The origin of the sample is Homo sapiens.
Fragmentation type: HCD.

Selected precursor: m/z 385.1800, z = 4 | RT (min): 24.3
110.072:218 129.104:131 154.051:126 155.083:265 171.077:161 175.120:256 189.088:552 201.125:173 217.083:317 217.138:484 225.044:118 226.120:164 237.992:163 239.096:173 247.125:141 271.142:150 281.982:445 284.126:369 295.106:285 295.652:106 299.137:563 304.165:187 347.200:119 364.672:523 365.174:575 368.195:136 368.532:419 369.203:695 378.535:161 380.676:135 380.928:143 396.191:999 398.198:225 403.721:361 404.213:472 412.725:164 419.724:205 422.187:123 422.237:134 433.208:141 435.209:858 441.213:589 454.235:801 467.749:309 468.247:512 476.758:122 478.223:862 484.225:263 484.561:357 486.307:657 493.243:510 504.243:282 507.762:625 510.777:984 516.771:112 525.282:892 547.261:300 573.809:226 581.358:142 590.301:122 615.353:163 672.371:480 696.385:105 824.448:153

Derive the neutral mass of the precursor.
Evaluating 4 × (m/z − 1.00728) gives 1536.691 Da.

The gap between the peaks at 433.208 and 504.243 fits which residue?
The observed gap, 71.035, agrees with the residue mass of alanine (A), 71.037.

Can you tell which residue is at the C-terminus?
R, that is, arginine.

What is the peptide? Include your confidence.
* SEEVHIDSHAEER [99%]

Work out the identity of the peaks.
{"imm(H)": 110.072, "y1": 175.120, "a2": 189.088, "b2": 217.083, "y2": 304.165, "y6^2": 364.672, "y9^3": 365.174, "parent-H2O^4": 380.676, "parent-NH3^4": 380.928, "y10^3": 398.198, "y7^2": 422.187, "y3": 433.208, "y11^3": 441.213, "y12^3": 484.225, "y12^3 isotope": 484.561, "y4": 504.243, "y9^2": 547.261}